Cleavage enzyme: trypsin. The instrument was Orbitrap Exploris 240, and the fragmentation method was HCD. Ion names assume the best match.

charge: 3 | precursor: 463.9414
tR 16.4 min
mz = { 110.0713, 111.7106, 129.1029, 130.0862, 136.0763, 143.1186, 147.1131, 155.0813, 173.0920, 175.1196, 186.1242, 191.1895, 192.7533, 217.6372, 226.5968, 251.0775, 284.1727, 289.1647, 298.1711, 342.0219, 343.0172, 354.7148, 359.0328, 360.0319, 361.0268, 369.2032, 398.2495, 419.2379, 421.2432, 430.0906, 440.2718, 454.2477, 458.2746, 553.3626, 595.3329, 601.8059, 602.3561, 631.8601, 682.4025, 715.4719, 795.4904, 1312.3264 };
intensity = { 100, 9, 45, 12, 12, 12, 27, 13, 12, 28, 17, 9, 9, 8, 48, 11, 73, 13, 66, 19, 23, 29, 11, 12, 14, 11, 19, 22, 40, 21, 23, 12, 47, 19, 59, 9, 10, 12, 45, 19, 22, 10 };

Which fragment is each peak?
147.11 y(1), 440.27 y(3), 553.36 y(4), 682.40 y(5), 795.49 y(6), 398.25 y(6)^2+, 186.12 b(3)^2+, 458.27 b(4), 595.33 b(5), 298.17 b(5)^2+, 354.71 b(6)^2+, 419.24 b(7)^2+, 129.10 y(1)-H2O, 130.09 y(1)-NH3, 289.16 b(5)-H2O^2+, 110.07 imm(H)

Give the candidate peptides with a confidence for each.
RLTSHLELHRK
Assignment confidence: 99%

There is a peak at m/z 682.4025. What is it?
At m/z 682.4025 the ion is y(5), which denotes the last 5 residues (ELHRK), charge 1+.

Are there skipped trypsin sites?
The number of missed sites is 2: after R1 and R10.